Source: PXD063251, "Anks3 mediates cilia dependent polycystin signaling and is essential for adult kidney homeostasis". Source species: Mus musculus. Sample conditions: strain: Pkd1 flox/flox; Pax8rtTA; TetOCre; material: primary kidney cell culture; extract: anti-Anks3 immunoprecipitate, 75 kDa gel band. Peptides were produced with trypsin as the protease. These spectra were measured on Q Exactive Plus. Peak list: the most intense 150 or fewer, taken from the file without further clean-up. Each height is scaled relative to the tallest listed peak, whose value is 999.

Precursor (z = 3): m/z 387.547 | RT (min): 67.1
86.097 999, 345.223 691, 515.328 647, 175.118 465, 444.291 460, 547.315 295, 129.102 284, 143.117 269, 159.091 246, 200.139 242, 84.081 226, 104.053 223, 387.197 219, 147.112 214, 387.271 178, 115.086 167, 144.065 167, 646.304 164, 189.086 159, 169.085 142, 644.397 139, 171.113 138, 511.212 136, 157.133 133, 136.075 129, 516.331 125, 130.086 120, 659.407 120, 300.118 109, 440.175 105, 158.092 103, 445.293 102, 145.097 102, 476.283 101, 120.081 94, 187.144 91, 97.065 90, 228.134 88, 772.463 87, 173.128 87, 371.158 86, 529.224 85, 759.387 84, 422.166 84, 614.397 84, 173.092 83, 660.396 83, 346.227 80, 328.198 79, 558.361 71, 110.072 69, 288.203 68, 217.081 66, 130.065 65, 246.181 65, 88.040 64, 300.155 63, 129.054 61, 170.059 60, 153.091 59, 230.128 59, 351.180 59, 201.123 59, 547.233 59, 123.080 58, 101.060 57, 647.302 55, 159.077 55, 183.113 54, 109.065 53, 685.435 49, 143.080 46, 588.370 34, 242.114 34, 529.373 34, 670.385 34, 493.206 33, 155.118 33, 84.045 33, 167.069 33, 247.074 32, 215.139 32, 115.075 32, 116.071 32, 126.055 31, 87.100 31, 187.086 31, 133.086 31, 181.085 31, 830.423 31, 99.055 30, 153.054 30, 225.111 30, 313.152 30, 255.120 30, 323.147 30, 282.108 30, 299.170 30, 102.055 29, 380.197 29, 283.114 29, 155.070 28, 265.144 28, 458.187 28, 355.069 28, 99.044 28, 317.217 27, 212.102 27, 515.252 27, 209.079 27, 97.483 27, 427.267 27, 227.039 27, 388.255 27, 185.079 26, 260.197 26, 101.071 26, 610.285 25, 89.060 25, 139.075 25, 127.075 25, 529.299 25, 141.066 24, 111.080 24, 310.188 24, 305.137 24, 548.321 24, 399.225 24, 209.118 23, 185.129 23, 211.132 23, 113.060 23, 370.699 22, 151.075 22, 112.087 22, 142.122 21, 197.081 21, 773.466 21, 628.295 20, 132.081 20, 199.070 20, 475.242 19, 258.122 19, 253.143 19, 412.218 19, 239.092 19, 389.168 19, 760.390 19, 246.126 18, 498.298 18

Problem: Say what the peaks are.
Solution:
  175.118 y1 +R
  288.203 y2 +L
  345.223 y3 +G
  444.291 y4 +V
  515.328 y5 +A
  614.397 y6 +V
  685.435 y7 +A
  772.463 y8 +S
  217.081 b2 +DT
  389.168 b4 +TA
  547.233 b6 +SA
  646.304 b7 +V
  158.092 y1-NH3
  328.198 y3-NH3
  427.267 y4-NH3
  498.298 y5-NH3
  199.070 b2-H2O
  300.118 b3-H2O
  371.158 b4-H2O
  458.187 b5-H2O
  529.224 b6-H2O
  628.295 b7-H2O
  88.040 a1
  189.086 a2
  141.066 int. AS-H2O
  143.117 int. AV-CO
  145.097 int. TA-CO
  159.077 int. AS
  171.113 int. AV
  173.092 int. TA
  228.134 int. AVG
  86.097 imm L/I
  112.087 imm R-NH3
  87.100 imm L/I iso1
  346.227 y3 iso1
  445.293 y4 iso1
  516.331 y5 iso1
  647.302 b7 iso1
  773.466 y8 iso1

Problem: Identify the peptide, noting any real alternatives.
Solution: DTTASAVAVGLR (near certain, 99%)

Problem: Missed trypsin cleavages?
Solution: No, none.

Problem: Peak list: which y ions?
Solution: y1, y2, y3, y4, y5, y6, y7 and y8.